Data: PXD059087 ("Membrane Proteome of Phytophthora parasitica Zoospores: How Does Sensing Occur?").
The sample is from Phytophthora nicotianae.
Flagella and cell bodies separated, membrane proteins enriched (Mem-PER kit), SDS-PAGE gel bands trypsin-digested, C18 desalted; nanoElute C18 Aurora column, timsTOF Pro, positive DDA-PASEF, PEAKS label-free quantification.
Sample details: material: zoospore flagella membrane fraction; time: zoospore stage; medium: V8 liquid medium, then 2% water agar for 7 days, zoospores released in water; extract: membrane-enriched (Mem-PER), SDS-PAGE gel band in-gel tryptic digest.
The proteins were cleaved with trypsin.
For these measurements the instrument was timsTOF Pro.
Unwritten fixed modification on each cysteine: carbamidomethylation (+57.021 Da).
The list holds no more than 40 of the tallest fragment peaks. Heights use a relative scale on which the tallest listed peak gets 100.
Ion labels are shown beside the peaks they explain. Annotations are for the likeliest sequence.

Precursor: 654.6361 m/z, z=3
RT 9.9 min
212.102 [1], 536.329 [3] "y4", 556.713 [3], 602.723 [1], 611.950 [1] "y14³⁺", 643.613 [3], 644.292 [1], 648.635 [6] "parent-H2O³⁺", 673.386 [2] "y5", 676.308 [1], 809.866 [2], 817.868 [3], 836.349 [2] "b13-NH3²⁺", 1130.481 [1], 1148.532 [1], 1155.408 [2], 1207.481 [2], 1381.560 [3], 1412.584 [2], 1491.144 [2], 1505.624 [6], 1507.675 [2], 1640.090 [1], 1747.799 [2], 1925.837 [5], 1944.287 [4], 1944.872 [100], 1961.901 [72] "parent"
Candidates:
* QSIQHEEYNCHVYVR - 60%
* another sequence or form - 40%